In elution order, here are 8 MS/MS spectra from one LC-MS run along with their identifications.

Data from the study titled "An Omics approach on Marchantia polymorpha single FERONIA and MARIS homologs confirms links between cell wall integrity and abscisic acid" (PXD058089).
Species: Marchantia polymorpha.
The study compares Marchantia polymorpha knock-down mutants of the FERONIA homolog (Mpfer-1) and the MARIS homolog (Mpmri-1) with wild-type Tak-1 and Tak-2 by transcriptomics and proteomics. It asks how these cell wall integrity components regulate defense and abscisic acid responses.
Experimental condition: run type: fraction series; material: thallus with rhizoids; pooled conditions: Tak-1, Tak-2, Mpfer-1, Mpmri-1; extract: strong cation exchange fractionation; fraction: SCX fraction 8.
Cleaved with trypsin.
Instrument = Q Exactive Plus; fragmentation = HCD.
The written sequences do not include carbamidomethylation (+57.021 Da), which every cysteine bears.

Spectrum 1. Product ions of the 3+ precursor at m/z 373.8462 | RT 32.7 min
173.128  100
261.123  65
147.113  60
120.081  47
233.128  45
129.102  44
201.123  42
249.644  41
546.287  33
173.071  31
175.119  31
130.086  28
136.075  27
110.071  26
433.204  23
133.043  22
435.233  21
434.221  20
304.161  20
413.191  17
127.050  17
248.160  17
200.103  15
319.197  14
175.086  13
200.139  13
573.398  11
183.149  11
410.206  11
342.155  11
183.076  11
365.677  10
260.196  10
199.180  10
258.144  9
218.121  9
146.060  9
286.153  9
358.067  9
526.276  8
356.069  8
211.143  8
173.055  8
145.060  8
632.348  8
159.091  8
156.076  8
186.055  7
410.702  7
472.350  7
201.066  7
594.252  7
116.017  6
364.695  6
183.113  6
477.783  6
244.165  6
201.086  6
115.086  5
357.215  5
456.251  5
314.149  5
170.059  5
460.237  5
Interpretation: GFHALCDATK
Assignment confidence: confident, 99%
Could also be: none
Chemical formula: C48H74N14O15S
Matched peaks:
173.128  100 = none
261.123  65 = none
147.113  60 = y1
120.081  47 = F immonium
233.128  45 = none
129.102  44 = y1-H2O
201.123  42 = none
249.644  41 = none
546.287  33 = none
173.071  31 = none
175.119  31 = none
130.086  28 = y1-NH3
136.075  27 = none
110.071  26 = H immonium
433.204  23 = none
133.043  22 = C(cam) immonium
435.233  21 = none
434.221  20 = y4
304.161  20 = none
413.191  17 = b4
127.050  17 = none
248.160  17 = y2
200.103  15 = none
319.197  14 = y3
175.086  13 = none
200.139  13 = none
573.398  11 = none
183.149  11 = none
410.206  11 = none
342.155  11 = b3
183.076  11 = none
365.677  10 = none
260.196  10 = none
199.180  10 = none
258.144  9 = none
218.121  9 = none
146.060  9 = none
286.153  9 = none
358.067  9 = none
526.276  8 = b5
356.069  8 = none
211.143  8 = none
173.055  8 = none
145.060  8 = none
632.348  8 = none
159.091  8 = none
156.076  8 = none
186.055  7 = none
410.702  7 = none
472.350  7 = none
201.066  7 = none
594.252  7 = y5
116.017  6 = none
364.695  6 = none
183.113  6 = none
477.783  6 = none
244.165  6 = none
201.086  6 = none
115.086  5 = none
357.215  5 = none
456.251  5 = none
314.149  5 = none
170.059  5 = none
460.237  5 = none

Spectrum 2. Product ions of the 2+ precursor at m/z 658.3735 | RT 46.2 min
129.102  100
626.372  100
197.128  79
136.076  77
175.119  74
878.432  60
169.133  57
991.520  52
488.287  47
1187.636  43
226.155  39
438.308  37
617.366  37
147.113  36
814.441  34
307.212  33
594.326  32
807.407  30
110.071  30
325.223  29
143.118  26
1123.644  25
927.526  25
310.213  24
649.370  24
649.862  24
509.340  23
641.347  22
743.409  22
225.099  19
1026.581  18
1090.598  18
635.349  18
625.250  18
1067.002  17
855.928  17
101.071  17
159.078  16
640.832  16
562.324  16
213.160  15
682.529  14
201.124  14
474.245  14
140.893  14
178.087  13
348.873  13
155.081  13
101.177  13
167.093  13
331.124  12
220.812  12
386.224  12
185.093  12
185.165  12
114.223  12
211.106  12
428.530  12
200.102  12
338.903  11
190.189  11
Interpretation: KPVIAGDTLVM(ox)R
Assignment confidence: confident, 99%
Could also be: none
Chemical formula: C57H102N16O17S
Matched peaks:
129.102  100 = none
626.372  100 = prec-CH4SO++
197.128  79 = none
136.076  77 = none
175.119  74 = y1
878.432  60 = y8
169.133  57 = none
991.520  52 = y9
488.287  47 = none
1187.636  43 = y11
226.155  39 = b2
438.308  37 = b4
617.366  37 = none
147.113  36 = none
814.441  34 = y8-CH4SO
307.212  33 = b3-H2O
594.326  32 = y11++
807.407  30 = y7
110.071  30 = none
325.223  29 = b3
143.118  26 = none
1123.644  25 = y11-CH4SO
927.526  25 = y9-CH4SO
310.213  24 = internal PVI
649.370  24 = prec-H2O++
649.862  24 = prec-NH3++
509.340  23 = b5
641.347  22 = none
743.409  22 = y7-CH4SO
225.099  19 = none
1026.581  18 = none
1090.598  18 = y10
635.349  18 = y5
625.250  18 = none
1067.002  17 = none
855.928  17 = none
101.071  17 = none
159.078  16 = none
640.832  16 = none
562.324  16 = y11-CH4SO++
213.160  15 = none
682.529  14 = none
201.124  14 = none
474.245  14 = none
140.893  14 = none
178.087  13 = none
348.873  13 = none
155.081  13 = none
101.177  13 = none
167.093  13 = none
331.124  12 = none
220.812  12 = none
386.224  12 = none
185.093  12 = none
185.165  12 = none
114.223  12 = none
211.106  12 = none
428.530  12 = none
200.102  12 = none
338.903  11 = none
190.189  11 = none

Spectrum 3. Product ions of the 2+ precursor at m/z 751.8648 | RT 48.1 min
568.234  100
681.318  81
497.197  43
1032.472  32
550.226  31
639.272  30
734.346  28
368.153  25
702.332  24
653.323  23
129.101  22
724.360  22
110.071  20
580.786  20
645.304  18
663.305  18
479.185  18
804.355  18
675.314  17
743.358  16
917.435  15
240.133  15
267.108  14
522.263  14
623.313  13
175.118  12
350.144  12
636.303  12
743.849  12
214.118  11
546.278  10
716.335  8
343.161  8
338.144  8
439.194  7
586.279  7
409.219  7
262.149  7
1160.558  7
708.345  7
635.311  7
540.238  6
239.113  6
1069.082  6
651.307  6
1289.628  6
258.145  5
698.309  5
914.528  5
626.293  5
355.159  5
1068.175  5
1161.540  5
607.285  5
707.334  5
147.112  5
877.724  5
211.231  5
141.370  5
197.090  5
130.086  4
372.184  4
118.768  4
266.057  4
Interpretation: VNEKDLEEHFSR
Assignment confidence: confident, 99%
Could also be: none
Chemical formula: C64H99N19O23
Matched peaks:
568.234  100 = none
681.318  81 = none
497.197  43 = none
1032.472  32 = y8
550.226  31 = none
639.272  30 = none
734.346  28 = none
368.153  25 = none
702.332  24 = y11++
653.323  23 = none
129.101  22 = none
724.360  22 = none
110.071  20 = H immonium
580.786  20 = y9++
645.304  18 = y10++
663.305  18 = none
479.185  18 = none
804.355  18 = y6
675.314  17 = y5
743.358  16 = prec-NH3++
917.435  15 = y7
240.133  15 = none
267.108  14 = none
522.263  14 = none
623.313  13 = none
175.118  12 = y1
350.144  12 = none
636.303  12 = y10-H2O++
743.849  12 = none
214.118  11 = b2
546.278  10 = y4
716.335  8 = none
343.161  8 = b3
338.144  8 = none
439.194  7 = none
586.279  7 = b5
409.219  7 = y3
262.149  7 = y2
1160.558  7 = y9
708.345  7 = none
635.311  7 = none
540.238  6 = none
239.113  6 = none
1069.082  6 = none
651.307  6 = none
1289.628  6 = y10
258.145  5 = none
698.309  5 = none
914.528  5 = none
626.293  5 = none
355.159  5 = none
1068.175  5 = none
1161.540  5 = none
607.285  5 = none
707.334  5 = none
147.112  5 = none
877.724  5 = none
211.231  5 = none
141.370  5 = none
197.090  5 = b2-NH3
130.086  4 = none
372.184  4 = internal NEK
118.768  4 = none
266.057  4 = none

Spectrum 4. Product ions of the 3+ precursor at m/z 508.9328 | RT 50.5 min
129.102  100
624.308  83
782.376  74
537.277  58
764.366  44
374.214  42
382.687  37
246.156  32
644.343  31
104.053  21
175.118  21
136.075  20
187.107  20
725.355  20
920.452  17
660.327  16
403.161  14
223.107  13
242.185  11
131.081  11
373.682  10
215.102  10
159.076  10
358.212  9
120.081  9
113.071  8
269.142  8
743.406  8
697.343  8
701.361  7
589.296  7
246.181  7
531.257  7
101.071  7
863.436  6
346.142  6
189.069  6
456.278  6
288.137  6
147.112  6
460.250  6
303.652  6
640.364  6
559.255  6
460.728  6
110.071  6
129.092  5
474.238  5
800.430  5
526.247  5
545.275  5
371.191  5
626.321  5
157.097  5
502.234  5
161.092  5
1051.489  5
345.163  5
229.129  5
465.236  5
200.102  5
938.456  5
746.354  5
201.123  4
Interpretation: LKDVMGVGTSYQAR
Assignment confidence: confident, 99%
Could also be: none
Chemical formula: C65H109N19O21S
Matched peaks:
129.102  100 = internal GV-CO
624.308  83 = y5
782.376  74 = y7
537.277  58 = y4
764.366  44 = y7-H2O
374.214  42 = y3
382.687  37 = y7-H2O++
246.156  32 = y2
644.343  31 = b6
104.053  21 = M immonium
175.118  21 = y1
136.075  20 = Y immonium
187.107  20 = internal DV-CO
725.355  20 = y6
920.452  17 = y9-H2O
660.327  16 = none
403.161  14 = internal DVMG
223.107  13 = none
242.185  11 = b2
131.081  11 = internal GT-CO
373.682  10 = none
215.102  10 = internal DV
159.076  10 = internal GT
358.212  9 = none
120.081  9 = none
113.071  8 = none
269.142  8 = y4++
743.406  8 = b7
697.343  8 = y13-H2O++
701.361  7 = none
589.296  7 = none
246.181  7 = none
531.257  7 = none
101.071  7 = Q immonium
863.436  6 = y8-H2O
346.142  6 = internal DVM
189.069  6 = internal MG
456.278  6 = b4
288.137  6 = internal VMG
147.112  6 = none
460.250  6 = none
303.652  6 = y5-H2O++
640.364  6 = none
559.255  6 = none
460.728  6 = y9-H2O++
110.071  6 = none
129.092  5 = none
474.238  5 = internal KDVM
800.430  5 = b8
526.247  5 = y10-H2O++
545.275  5 = none
371.191  5 = none
626.321  5 = none
157.097  5 = internal GV
502.234  5 = none
161.092  5 = none
1051.489  5 = y10-H2O
345.163  5 = none
229.129  5 = y2-NH3
465.236  5 = none
200.102  5 = internal QA
938.456  5 = y9
746.354  5 = none
201.123  4 = none
Looks chimeric with: LKAPTEVQAEVDAR (3+), giving y4 460.250, y5 589.296, b6 640.364, y6 660.327

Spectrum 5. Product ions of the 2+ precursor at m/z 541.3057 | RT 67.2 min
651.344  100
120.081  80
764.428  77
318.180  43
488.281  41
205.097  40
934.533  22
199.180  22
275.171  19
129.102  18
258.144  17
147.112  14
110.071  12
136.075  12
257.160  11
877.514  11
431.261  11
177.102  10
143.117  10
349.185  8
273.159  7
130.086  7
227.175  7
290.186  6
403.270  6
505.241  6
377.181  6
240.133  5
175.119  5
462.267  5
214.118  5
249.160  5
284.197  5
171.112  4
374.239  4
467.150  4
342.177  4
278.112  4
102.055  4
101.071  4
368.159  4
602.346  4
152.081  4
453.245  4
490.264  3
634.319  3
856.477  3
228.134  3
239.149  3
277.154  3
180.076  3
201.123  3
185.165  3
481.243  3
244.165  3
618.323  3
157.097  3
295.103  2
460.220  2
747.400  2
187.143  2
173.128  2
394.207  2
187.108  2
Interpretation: FGIIYGGVQK
Assignment confidence: confident, 99%
Could also be: none
Chemical formula: C52H80N12O13
Matched peaks:
651.344  100 = b6
120.081  80 = F immonium
764.428  77 = y7
318.180  43 = b3
488.281  41 = y5
205.097  40 = b2
934.533  22 = y9
199.180  22 = internal II-CO
275.171  19 = y2
129.102  18 = y1-H2O
258.144  17 = y2-NH3
147.112  14 = y1
110.071  12 = none
136.075  12 = Y immonium
257.160  11 = y2-H2O
877.514  11 = y8
431.261  11 = b4
177.102  10 = a2
143.117  10 = internal GI-CO
349.185  8 = none
273.159  7 = none
130.086  7 = y1-NH3
227.175  7 = internal II
290.186  6 = a3
403.270  6 = a4
505.241  6 = none
377.181  6 = internal YGGV
240.133  5 = none
175.119  5 = none
462.267  5 = none
214.118  5 = internal GGV
249.160  5 = internal IY-CO
284.197  5 = internal GII
171.112  4 = internal GI
374.239  4 = y3
467.150  4 = none
342.177  4 = internal GGVQ
278.112  4 = internal YGG
102.055  4 = none
101.071  4 = Q immonium
368.159  4 = none
602.346  4 = none
152.081  4 = none
453.245  4 = none
490.264  3 = none
634.319  3 = y6-NH3
856.477  3 = none
228.134  3 = internal VQ
239.149  3 = none
277.154  3 = internal IY
180.076  3 = none
201.123  3 = none
185.165  3 = none
481.243  3 = none
244.165  3 = none
618.323  3 = none
157.097  3 = internal GV
295.103  2 = none
460.220  2 = none
747.400  2 = y7-NH3
187.143  2 = none
173.128  2 = none
394.207  2 = none
187.108  2 = none

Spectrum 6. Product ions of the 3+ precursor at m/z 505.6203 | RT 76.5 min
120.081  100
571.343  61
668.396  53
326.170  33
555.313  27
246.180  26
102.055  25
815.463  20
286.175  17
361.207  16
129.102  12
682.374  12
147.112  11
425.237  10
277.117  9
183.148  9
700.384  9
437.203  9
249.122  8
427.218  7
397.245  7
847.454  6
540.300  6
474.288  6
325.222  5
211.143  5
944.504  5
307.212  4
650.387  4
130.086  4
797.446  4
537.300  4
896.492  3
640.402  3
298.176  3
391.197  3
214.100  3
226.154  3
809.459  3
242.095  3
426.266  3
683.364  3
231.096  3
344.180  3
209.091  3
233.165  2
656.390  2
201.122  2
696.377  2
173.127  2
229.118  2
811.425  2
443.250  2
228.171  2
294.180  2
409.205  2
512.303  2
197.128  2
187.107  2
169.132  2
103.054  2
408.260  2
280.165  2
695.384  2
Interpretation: KPVTELFEPIDVK
Assignment confidence: confident, 99%
Could also be: none
Chemical formula: C71H115N15O21
Matched peaks:
120.081  100 = F immonium
571.343  61 = y5
668.396  53 = b6
326.170  33 = internal PID
555.313  27 = b5
246.180  26 = y2
102.055  25 = E immonium
815.463  20 = b7
286.175  17 = y5++
361.207  16 = y3
129.102  12 = y1-H2O
682.374  12 = y6-H2O
147.112  11 = y1
425.237  10 = internal PIDV
277.117  9 = internal FE
183.148  9 = internal PI-CO
700.384  9 = y6
437.203  9 = none
249.122  8 = internal FE-CO
427.218  7 = internal PVTE
397.245  7 = none
847.454  6 = y7
540.300  6 = internal PVTEL
474.288  6 = y4
325.222  5 = b3
211.143  5 = internal PI
944.504  5 = b8
307.212  4 = b3-H2O
650.387  4 = b6-H2O
130.086  4 = y1-NH3
797.446  4 = b7-H2O
537.300  4 = b5-H2O
896.492  3 = none
640.402  3 = a6
298.176  3 = internal PVT
391.197  3 = none
214.100  3 = none
226.154  3 = b2
809.459  3 = none
242.095  3 = none
426.266  3 = b4
683.364  3 = y6-NH3
231.096  3 = internal TE
344.180  3 = y3-NH3
209.091  3 = none
233.165  2 = none
656.390  2 = none
201.122  2 = internal VT
696.377  2 = none
173.127  2 = internal VT-CO
229.118  2 = internal ID
811.425  2 = none
443.250  2 = internal VTEL
228.171  2 = y2-H2O
294.180  2 = none
409.205  2 = none
512.303  2 = none
197.128  2 = internal PV
187.107  2 = none
169.132  2 = internal PV-CO
103.054  2 = none
408.260  2 = b4-H2O
280.165  2 = internal PVT-H2O
695.384  2 = none

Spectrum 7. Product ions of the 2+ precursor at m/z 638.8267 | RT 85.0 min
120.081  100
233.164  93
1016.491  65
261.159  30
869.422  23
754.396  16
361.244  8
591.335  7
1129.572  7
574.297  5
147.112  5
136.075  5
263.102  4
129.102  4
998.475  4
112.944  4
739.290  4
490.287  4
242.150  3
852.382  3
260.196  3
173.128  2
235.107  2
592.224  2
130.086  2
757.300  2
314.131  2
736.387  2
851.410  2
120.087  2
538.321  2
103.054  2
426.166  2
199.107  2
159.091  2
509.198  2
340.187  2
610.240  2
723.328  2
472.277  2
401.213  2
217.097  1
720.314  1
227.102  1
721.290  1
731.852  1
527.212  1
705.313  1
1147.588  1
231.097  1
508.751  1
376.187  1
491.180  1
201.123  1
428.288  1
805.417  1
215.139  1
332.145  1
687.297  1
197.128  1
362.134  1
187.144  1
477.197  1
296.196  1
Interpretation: FLFDYTETLK
Assignment confidence: confident, 99%
Could also be: none
Chemical formula: C62H89N11O18
Matched peaks:
120.081  100 = F immonium
233.164  93 = a2
1016.491  65 = y8
261.159  30 = b2
869.422  23 = y7
754.396  16 = y6
361.244  8 = y3
591.335  7 = y5
1129.572  7 = y9
574.297  5 = none
147.112  5 = y1
136.075  5 = Y immonium
263.102  4 = internal FD
129.102  4 = y1-H2O
998.475  4 = y8-H2O
112.944  4 = none
739.290  4 = none
490.287  4 = y4
242.150  3 = none
852.382  3 = none
260.196  3 = y2
173.128  2 = none
235.107  2 = internal FD-CO
592.224  2 = none
130.086  2 = y1-NH3
757.300  2 = none
314.131  2 = internal TET-H2O
736.387  2 = y6-H2O
851.410  2 = y7-H2O
120.087  2 = none
538.321  2 = none
103.054  2 = none
426.166  2 = internal FDY
199.107  2 = none
159.091  2 = none
509.198  2 = none
340.187  2 = none
610.240  2 = none
723.328  2 = none
472.277  2 = y4-H2O
401.213  2 = none
217.097  1 = none
720.314  1 = none
227.102  1 = none
721.290  1 = none
731.852  1 = none
527.212  1 = internal FDYT
705.313  1 = none
1147.588  1 = none
231.097  1 = internal TE
508.751  1 = y8++
376.187  1 = internal LFD
491.180  1 = none
201.123  1 = none
428.288  1 = none
805.417  1 = none
215.139  1 = internal TL
332.145  1 = internal TET
687.297  1 = none
197.128  1 = internal TL-H2O
362.134  1 = none
187.144  1 = internal TL-CO
477.197  1 = none
296.196  1 = none

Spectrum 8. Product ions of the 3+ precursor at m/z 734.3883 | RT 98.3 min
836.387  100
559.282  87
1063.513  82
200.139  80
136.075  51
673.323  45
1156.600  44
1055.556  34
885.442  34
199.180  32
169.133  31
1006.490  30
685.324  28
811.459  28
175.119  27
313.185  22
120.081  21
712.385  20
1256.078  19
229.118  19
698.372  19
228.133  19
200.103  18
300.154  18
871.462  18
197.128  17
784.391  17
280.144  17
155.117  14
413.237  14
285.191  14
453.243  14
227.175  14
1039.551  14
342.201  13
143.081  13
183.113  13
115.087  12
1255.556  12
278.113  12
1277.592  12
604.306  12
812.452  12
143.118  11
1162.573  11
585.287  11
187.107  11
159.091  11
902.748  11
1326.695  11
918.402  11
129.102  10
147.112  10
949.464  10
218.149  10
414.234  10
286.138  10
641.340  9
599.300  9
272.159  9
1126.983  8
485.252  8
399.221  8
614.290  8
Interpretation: ILDALDAVLDVGGIYNPATDR
Assignment confidence: confident, 99%
Could also be: none
Chemical formula: C97H157N25O33
Matched peaks:
836.387  100 = y7
559.282  87 = y5
1063.513  82 = y10
200.139  80 = none
136.075  51 = Y immonium
673.323  45 = y6
1156.600  44 = none
1055.556  34 = none
885.442  34 = none
199.180  32 = a2
169.133  31 = none
1006.490  30 = y9
685.324  28 = none
811.459  28 = b8
175.119  27 = y1
313.185  22 = none
120.081  21 = none
712.385  20 = b7
1256.078  19 = none
229.118  19 = internal LD
698.372  19 = none
228.133  19 = internal GGI
200.103  18 = none
300.154  18 = internal LDA
871.462  18 = none
197.128  17 = none
784.391  17 = none
280.144  17 = y5++
155.117  14 = none
413.237  14 = b4
285.191  14 = none
453.243  14 = none
227.175  14 = b2
1039.551  14 = b10
342.201  13 = b3
143.081  13 = none
183.113  13 = none
115.087  12 = none
1255.556  12 = none
278.113  12 = internal YN
1277.592  12 = y12
604.306  12 = none
812.452  12 = none
143.118  11 = none
1162.573  11 = y11
585.287  11 = none
187.107  11 = none
159.091  11 = none
902.748  11 = none
1326.695  11 = none
918.402  11 = none
129.102  10 = none
147.112  10 = none
949.464  10 = y8
218.149  10 = none
414.234  10 = none
286.138  10 = internal DAV
641.340  9 = b6
599.300  9 = none
272.159  9 = none
1126.983  8 = none
485.252  8 = none
399.221  8 = internal LDAV
614.290  8 = none